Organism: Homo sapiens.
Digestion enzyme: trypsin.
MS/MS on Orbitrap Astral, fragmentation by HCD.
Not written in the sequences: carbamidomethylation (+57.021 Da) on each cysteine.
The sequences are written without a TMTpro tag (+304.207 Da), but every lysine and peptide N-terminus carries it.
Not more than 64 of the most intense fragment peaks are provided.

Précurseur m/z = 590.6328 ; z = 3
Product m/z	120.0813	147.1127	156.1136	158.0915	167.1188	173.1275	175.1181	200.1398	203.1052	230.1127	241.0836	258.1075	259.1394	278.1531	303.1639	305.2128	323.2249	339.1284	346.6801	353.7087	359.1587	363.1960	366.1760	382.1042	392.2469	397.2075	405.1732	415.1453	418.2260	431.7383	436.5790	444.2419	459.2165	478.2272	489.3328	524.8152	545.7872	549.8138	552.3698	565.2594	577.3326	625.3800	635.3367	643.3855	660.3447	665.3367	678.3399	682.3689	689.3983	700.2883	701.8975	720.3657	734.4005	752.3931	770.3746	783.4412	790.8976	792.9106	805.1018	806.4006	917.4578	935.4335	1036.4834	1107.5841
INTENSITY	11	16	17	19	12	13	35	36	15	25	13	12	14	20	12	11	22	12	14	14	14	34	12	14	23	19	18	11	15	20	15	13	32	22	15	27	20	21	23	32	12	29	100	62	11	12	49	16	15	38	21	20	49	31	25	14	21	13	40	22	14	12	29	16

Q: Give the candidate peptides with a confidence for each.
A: SNEVTQEISDSTR - 98%

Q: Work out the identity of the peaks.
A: 158.0915 = y1-NH3+, 175.1181 = y1+, 259.1394 = y2-NH3+, 305.2128 = tag ion, 359.1587 = int TQE, 363.1960 = y3+, 392.2469 = b1+, 459.2165 = y8-H2O++, 478.2272 = y4+, 565.2594 = y5+, 635.3367 = b3+, 678.3399 = y6+, 734.4005 = b4+, 935.4335 = y8+, 1036.4834 = y9+

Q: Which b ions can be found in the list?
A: b1, b3 and b4.

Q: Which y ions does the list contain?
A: y1, y3, y4, y5, y6, y8 and y9.

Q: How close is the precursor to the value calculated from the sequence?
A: theoretical_mz=590.6327; error=+0.1 ppm.